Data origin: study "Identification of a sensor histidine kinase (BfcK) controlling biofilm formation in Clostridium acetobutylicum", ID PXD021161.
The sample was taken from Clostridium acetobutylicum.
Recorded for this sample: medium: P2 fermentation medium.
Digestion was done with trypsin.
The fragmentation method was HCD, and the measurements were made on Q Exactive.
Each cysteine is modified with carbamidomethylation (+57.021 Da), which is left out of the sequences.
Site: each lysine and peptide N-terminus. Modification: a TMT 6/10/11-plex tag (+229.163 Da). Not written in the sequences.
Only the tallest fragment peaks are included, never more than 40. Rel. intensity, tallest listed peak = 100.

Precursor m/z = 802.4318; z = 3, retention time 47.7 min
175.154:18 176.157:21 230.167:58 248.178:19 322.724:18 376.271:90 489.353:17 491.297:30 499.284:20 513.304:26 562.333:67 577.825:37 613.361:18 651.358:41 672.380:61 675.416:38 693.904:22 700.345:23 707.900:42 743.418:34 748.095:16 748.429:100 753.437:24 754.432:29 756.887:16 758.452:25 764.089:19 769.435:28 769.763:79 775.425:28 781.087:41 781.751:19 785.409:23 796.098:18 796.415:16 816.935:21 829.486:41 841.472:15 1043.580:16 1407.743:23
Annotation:
m/z 376.271: y1 +K
m/z 491.297: y2 +D
m/z 562.333: y3 +A
m/z 675.416: y4 +I
m/z 322.724: b2++ +GK
m/z 700.345: b8++
m/z 756.887: b9++ +I
m/z 758.452: y5-CH4SO
m/z 829.486: y6-CH4SO
m/z 513.304: b6-H3PO4++
m/z 577.825: b7-H3PO4++
m/z 651.358: b8-H3PO4++
m/z 707.900: b9-H3PO4++
m/z 743.418: b10-H3PO4++
m/z 816.935: b11-H3PO4++
m/z 769.763: p-H3PO4+++
m/z 781.087: p-CH4SO+++
m/z 796.415: p-H2O+++
m/z 230.167: tag ion
Match: GKPTNS(+79.97)EFIAM(+15.99)IADK
Estimated probability: 0.70
Could also be: GKPT(+79.97)NSEFIAM(+15.99)IADK 0.30
The site of the modification is ambiguous.
Observed mass: 2404.274 Da